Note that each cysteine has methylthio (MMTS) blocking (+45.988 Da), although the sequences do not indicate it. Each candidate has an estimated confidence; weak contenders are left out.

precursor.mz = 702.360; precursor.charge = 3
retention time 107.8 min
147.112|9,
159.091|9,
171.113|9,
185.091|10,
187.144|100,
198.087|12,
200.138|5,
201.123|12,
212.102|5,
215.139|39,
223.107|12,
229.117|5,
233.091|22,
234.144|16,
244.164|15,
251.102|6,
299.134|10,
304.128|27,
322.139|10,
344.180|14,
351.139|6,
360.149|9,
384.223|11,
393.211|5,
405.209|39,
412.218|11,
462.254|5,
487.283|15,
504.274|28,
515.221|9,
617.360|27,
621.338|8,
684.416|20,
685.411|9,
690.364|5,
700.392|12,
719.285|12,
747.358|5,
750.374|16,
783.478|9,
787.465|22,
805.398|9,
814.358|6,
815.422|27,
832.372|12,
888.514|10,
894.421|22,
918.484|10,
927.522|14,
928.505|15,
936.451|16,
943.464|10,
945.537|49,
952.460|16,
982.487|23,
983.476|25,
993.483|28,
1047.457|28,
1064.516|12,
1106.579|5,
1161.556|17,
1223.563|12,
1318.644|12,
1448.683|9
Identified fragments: 147.112 y1, 234.144 y2, 351.139 b6-H2O^2, 360.149 b6^2, 384.223 internal LVGN, 405.209 y4, 504.274 y5, 515.221 b10-H2O^2, 617.360 y6, 719.285 b6, 787.465 y8, 814.358 b7-H2O, 832.372 b7, 888.514 y9, 927.522 y10-H2O, 928.505 y10-NH3, 945.537 y10, 1047.457 b10
Proposed peptide: HTVM(+15.99)M(+15.99)SLGTGIGTGLLVGNSK
Confidence: very high, 99%
Not ruled out: -
Chemical formula: C88H153N25O30S2; Calculated monoisotopic mass: 2104.0657 Da; Explained intensity: 31%; Bonds covered: 11 of 20; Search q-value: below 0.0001; Organism: Saccharomyces cerevisiae

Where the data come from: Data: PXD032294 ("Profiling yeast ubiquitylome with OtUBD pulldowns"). The sample under study is from Saccharomyces cerevisiae. Sample conditions: material: whole cell lysate, affinity pulldown eluate; medium: YPD; time: mid-exponential phase. The peptides come from proteins digested with trypsin. Spectra from Q Exactive.